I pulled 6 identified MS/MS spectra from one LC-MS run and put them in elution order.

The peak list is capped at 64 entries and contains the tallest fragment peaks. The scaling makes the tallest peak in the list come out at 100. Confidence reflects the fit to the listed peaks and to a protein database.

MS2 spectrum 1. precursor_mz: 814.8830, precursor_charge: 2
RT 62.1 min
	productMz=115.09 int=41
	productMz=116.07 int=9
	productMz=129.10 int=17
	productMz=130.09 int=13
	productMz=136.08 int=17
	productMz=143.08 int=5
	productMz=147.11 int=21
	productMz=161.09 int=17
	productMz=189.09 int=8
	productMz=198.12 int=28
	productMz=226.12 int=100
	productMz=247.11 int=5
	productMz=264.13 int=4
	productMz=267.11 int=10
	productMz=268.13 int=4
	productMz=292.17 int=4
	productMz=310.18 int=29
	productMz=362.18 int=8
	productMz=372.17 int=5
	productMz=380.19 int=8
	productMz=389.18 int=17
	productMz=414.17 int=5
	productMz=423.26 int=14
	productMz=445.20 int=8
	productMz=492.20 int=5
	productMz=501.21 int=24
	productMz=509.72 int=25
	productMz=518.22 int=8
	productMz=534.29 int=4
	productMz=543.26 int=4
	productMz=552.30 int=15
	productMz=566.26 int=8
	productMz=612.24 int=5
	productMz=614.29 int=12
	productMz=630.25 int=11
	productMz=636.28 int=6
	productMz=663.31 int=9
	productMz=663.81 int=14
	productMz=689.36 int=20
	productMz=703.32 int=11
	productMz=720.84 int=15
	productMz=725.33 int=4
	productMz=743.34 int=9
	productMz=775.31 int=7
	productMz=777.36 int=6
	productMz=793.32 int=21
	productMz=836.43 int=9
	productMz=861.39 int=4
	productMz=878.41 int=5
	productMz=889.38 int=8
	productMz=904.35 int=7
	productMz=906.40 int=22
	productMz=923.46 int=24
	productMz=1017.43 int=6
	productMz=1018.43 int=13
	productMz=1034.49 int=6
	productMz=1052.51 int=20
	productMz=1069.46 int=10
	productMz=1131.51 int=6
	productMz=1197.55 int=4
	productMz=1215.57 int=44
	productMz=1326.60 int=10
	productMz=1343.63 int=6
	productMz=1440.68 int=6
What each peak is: 147.11: y1, 310.18: y2, 423.26: y3, 552.30: y4, 689.36: y5, 836.43: y6, 923.46: y7, 1052.51: y8, 1215.57: y9, 1343.63: y10, 1440.68: y11, 720.84: y11²⁺, 189.09: b2, 129.10: y1-H2O, 130.09: y1-NH3, 292.17: y2-H2O, 534.29: y4-H2O, 1034.49: y8-H2O, 1197.55: y9-H2O, 1326.60: y10-NH3, 663.31: y10-H2O²⁺, 663.81: y10-NH3²⁺, 268.13: b3-H2O, 161.09: a2, 362.18: internal HEL-H2O, 372.17: internal SFH, 380.19: internal HEL, 389.18: internal PQY, 501.21: internal ESFH, 518.22: internal PQYE, 543.26: internal HELY, 136.08: imm Y
Putative IDs:
- TSPQYESFHELYK: near certain
Modified residues: none
Mass error: -0.2 ppm
Bond coverage: 11 of 12
Residues the ladder does not order: T1-S2

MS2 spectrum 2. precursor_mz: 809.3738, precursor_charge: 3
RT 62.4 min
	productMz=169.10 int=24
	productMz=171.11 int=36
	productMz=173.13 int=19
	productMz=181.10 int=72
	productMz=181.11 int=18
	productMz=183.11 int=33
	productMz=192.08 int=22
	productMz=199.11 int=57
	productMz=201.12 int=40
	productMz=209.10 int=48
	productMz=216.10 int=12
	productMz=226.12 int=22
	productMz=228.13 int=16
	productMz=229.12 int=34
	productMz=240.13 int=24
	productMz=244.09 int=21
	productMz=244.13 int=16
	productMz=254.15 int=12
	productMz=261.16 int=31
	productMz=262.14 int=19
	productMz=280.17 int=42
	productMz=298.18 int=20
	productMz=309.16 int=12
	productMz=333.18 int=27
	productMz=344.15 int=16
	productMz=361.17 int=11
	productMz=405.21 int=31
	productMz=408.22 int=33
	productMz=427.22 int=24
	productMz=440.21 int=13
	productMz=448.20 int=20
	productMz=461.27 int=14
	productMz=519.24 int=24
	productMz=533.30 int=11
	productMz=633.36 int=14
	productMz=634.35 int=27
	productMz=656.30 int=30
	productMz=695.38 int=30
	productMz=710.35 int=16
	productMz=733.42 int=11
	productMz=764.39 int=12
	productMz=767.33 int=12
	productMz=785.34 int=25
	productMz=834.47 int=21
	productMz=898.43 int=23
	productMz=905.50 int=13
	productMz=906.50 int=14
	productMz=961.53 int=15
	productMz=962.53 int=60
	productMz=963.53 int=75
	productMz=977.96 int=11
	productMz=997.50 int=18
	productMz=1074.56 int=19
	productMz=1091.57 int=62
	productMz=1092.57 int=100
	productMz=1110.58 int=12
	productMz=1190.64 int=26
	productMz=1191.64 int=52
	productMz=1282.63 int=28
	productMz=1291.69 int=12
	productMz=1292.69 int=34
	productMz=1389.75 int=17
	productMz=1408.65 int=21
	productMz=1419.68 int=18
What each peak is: 333.18: y3, 448.20: y4, 519.24: y5, 656.30: y6, 785.34: y7, 898.43: y8, 997.50: y9, 1110.58: y10, 1282.63: y12, 1419.68: y13, 710.35: y13²⁺, 977.96: y18²⁺, 229.12: b2, 344.15: b3, 767.33: y7-H2O, 1092.57: y10-H2O, 201.12: a2, 226.12: internal ATA-H2O, 244.09: internal ADG, 244.13: internal ATA
Putative IDs:
- LDDQATAYEHGDIVIEHADGEK: near certain
Modified residues: none
Mass error: -1.6 ppm
Bond coverage: 13 of 21
Residues the ladder does not order: L1-D2, A5-E9, G11-D12, G20-K22
Likely interfering peptide: VGAPTVEGATVTATVNK/2 at m/z 807.94, with 228.13: b3, 261.16: y2, 461.27: y4, 633.36: y6, 961.53: y10

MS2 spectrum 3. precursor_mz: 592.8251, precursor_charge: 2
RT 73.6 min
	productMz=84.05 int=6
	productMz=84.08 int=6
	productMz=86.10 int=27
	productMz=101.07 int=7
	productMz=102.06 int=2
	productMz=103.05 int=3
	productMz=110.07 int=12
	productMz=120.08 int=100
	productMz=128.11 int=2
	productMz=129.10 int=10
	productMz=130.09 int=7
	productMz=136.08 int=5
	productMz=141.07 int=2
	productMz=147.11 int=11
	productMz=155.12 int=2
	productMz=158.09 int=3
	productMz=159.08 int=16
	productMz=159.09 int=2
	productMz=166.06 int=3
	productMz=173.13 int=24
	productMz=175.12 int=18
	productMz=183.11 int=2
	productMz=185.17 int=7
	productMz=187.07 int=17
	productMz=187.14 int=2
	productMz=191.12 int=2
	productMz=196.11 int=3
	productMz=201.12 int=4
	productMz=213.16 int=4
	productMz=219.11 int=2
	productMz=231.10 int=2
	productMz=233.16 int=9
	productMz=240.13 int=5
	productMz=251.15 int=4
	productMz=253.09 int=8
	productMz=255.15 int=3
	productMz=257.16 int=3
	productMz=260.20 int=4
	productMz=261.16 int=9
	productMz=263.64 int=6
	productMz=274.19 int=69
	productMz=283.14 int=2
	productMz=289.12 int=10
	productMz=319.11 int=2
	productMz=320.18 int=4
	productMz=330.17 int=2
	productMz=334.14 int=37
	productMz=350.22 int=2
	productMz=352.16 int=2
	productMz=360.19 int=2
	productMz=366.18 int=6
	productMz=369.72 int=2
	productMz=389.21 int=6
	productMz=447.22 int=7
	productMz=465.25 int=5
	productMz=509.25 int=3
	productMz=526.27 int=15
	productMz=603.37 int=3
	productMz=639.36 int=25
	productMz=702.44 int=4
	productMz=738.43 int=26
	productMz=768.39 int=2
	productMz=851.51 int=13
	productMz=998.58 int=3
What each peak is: 175.12: y1, 274.19: y2, 389.21: y3, 526.27: y4, 639.36: y5, 320.18: y5²⁺, 738.43: y6, 369.72: y6²⁺, 851.51: y7, 998.58: y8, 187.07: b2, 334.14: b3, 447.22: b4, 158.09: y1-NH3, 257.16: y2-NH3, 509.25: y4-NH3, 159.08: a2, 185.17: internal LV-CO, 191.12: internal AF-CO, 213.16: internal LV, 219.11: internal AF, 233.16: internal FL-CO, 251.15: internal IH, 253.09: internal HD, 261.16: internal FL, 350.22: internal VIH, 352.16: internal HDV, 366.18: internal IHD, 465.25: internal VIHD, 86.10: imm L/I, 110.07: imm H, 120.08: imm F
Putative IDs:
- DAFLVIHDVR: near certain
Modified residues: none
Mass error: +0.6 ppm
Bond coverage: 8 of 9
Residues the ladder does not order: D1-A2

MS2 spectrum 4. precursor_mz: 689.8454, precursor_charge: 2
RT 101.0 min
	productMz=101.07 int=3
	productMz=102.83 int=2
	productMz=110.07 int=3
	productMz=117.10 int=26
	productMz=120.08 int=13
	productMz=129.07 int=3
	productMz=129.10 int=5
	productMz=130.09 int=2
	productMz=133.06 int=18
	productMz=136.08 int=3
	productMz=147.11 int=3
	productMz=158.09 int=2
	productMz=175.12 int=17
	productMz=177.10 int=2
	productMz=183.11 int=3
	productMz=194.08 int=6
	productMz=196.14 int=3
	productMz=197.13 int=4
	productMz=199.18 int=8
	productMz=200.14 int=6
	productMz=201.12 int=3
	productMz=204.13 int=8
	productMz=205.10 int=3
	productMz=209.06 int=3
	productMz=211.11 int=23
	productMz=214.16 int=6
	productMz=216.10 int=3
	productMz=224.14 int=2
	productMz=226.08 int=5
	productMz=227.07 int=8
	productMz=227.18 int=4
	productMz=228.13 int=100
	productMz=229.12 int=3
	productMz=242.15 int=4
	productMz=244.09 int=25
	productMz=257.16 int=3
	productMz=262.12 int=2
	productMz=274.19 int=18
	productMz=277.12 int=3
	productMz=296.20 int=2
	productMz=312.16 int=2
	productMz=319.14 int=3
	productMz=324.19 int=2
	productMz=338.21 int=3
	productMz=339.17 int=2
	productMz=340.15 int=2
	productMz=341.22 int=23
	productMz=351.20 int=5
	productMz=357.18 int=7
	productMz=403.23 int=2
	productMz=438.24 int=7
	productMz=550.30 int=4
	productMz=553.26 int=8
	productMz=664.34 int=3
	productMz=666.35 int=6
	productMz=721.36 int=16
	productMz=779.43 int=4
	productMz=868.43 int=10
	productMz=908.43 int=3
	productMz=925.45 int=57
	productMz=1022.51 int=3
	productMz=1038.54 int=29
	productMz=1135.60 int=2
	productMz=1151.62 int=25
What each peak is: 147.11: y1, 204.13: y2, 351.20: y3, 438.24: y4, 553.26: y5, 666.35: y6, 779.43: y7, 1022.51: y9, 1135.60: y10, 244.09: b2, 357.18: b3, 129.10: y1-H2O, 130.09: y1-NH3, 226.08: b2-H2O, 227.07: b2-NH3, 339.17: b3-H2O, 340.15: b3-NH3, 216.10: a2, 101.07: imm Q, 120.08: imm F
Putative IDs:
- DQLNELLDSFGK: near certain
Modified residues: none
Mass error: -1.0 ppm
Bond coverage: 9 of 11
Protein's organism: Staphylococcus aureus
Residues the ladder does not order: D1-Q2, N4-E5
Likely interfering peptide: VQLIGFGNFEVR/2 at m/z 689.88, with 175.12: y1, 228.13: b2, 274.19: y2, 341.22: b3, 403.23: y3, 550.30: y4, 664.34: y5, 721.36: y6, 868.43: y7, 925.45: y8, 1038.54: y9, 1151.62: y10

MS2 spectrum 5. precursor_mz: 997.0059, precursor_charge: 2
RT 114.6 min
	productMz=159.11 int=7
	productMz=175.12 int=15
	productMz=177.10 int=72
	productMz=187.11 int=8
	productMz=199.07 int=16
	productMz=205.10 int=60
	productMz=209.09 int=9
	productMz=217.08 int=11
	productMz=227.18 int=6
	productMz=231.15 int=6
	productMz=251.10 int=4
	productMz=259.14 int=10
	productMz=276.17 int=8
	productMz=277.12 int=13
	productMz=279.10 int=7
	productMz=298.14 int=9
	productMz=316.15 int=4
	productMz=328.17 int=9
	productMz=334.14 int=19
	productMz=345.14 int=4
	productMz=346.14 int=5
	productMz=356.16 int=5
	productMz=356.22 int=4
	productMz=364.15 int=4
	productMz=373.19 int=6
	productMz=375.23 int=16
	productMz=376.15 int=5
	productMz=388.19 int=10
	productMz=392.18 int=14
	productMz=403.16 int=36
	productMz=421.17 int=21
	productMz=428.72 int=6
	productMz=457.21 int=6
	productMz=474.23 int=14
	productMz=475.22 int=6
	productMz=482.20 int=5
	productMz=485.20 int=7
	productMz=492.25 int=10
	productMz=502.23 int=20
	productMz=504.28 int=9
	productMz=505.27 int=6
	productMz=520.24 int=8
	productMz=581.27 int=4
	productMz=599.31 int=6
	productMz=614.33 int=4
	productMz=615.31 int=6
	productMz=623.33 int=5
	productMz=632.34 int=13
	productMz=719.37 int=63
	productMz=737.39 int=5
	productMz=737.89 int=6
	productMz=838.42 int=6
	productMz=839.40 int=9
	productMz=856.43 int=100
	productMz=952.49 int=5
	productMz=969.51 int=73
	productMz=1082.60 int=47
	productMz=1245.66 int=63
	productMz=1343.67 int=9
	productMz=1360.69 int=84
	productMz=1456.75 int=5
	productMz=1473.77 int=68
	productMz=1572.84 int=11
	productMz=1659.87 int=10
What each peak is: 175.12: y1, 276.17: y2, 375.23: y3, 504.28: y4, 632.34: y5, 719.37: y6, 856.43: y7, 969.51: y8, 1082.60: y9, 1245.66: y10, 623.33: y10²⁺, 1360.69: y11, 1473.77: y12, 737.39: y12²⁺, 1572.84: y13, 1659.87: y14, 205.10: b2, 334.14: b3, 421.17: b4, 520.24: b5, 259.14: y2-NH3, 614.33: y5-H2O, 838.42: y7-H2O, 839.40: y7-NH3, 952.49: y8-NH3, 1456.75: y12-NH3, 403.16: b4-H2O, 502.23: b5-H2O, 615.31: b6-H2O, 1343.67: b12-H2O, 177.10: a2, 492.25: a5, 159.11: internal SV-CO, 187.11: internal SV, 199.07: internal ES-H2O, 217.08: internal ES, 227.18: internal LL, 251.10: internal DY-CO, 277.12: internal FE, 279.10: internal DY, 298.14: internal ESV-H2O, 316.15: internal ESV, 345.14: internal SQE, 346.14: internal FES-H2O, 364.15: internal FES, 392.18: internal IDY, 482.20: internal HSQE, 505.27: internal IDYL, 737.89: y12²⁺ iso1
Putative IDs:
- GFESVIDYLLHSQEVTR: near certain
Modified residues: none
Mass error: +1.0 ppm
Bond coverage: 15 of 16
Residues the ladder does not order: G1-F2

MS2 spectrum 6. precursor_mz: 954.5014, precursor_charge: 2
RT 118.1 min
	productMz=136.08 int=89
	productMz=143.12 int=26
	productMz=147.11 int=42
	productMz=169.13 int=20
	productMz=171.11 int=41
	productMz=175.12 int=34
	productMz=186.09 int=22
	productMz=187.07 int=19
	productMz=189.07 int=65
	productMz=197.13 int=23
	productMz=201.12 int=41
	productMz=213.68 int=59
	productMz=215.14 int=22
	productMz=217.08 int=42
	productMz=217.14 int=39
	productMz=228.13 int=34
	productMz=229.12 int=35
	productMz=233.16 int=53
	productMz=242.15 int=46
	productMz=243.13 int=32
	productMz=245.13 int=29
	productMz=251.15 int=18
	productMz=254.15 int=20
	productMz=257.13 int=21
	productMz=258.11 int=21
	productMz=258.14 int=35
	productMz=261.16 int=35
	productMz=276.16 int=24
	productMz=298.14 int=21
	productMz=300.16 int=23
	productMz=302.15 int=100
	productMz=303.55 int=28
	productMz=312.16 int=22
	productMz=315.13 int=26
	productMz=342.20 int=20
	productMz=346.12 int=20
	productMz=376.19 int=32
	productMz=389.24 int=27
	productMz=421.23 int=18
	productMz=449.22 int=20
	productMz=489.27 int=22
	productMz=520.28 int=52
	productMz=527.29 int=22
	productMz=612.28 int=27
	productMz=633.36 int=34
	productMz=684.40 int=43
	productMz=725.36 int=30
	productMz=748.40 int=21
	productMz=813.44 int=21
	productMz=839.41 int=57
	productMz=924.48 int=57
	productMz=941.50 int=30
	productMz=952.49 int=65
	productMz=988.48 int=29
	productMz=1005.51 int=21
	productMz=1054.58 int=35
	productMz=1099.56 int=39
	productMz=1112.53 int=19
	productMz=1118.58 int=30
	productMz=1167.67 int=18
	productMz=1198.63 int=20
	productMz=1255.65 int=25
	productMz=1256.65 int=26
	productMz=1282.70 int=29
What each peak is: 147.11: y1, 748.40: y7, 1005.51: y9, 1118.58: y10, 189.07: b2, 302.15: b3, 449.22: b4, 684.40: y7-CH4SO, 813.44: y8-CH4SO, 941.50: y9-CH4SO, 988.48: y9-NH3, 1054.58: y10-CH4SO, 1167.67: y11-CH4SO, 1282.70: y12-CH4SO, 421.23: a4
Putative IDs:
- GMLFLDLIQEGNM(+15.99)GLIK: very likely
Modified residues: oxidation on M13
Mass error: -0.7 ppm
Bond coverage: 7 of 16
Protein's organism: Staphylococcus aureus
Residues the ladder does not order: G1-M2, L5-L7, Q9-E10, G11-I16

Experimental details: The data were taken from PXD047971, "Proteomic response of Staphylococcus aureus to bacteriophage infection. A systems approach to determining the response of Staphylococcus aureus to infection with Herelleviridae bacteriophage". Species: Staphylococcus aureus. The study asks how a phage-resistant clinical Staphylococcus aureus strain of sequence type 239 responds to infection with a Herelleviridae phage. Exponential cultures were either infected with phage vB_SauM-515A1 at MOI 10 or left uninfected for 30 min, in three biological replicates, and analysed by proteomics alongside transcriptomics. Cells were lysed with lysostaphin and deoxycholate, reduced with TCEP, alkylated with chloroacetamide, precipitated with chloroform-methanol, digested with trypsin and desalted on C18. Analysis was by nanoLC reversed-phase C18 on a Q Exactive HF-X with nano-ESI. Conditions of this sample: strain: SA191REV (sequence type 239); material: cells; medium: LB. The enzyme used for digestion was trypsin.